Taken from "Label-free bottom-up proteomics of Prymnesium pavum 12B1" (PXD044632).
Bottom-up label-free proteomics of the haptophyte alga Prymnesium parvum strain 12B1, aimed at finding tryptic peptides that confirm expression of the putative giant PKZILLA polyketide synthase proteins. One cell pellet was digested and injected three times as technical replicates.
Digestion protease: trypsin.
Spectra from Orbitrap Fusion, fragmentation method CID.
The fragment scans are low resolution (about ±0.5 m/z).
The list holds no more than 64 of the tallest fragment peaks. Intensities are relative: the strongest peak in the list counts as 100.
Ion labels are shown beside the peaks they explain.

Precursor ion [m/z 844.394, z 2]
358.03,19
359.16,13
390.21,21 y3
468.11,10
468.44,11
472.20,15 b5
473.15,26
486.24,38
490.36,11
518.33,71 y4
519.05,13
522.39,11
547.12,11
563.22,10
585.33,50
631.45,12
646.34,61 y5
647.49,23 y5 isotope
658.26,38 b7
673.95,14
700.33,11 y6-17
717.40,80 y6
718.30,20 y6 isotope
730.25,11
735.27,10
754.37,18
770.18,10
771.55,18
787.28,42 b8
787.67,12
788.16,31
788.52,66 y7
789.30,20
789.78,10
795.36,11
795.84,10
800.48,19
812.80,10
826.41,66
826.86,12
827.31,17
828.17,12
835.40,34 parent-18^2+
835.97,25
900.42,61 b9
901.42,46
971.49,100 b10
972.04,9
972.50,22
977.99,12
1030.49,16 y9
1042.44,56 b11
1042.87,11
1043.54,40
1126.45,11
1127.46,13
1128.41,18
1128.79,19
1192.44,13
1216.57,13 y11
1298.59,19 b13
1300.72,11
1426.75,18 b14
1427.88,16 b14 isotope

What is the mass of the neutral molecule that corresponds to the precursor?
From (m/z − 1.00728) × 2 we get 1686.773 Da.

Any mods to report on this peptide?
Yes, this peptide carries acetylation on the N-terminus.

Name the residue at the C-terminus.
R = arginine.

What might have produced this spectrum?
  (ac)-SAGDVDAEIAAQQQSR (prob. 99%)

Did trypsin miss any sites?
Count: 0.

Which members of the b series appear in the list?
b5, b7, b8, b9, b10, b11, b13 and b14.

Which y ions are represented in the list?
y3, y4, y5, y6, y7, y9 and y11.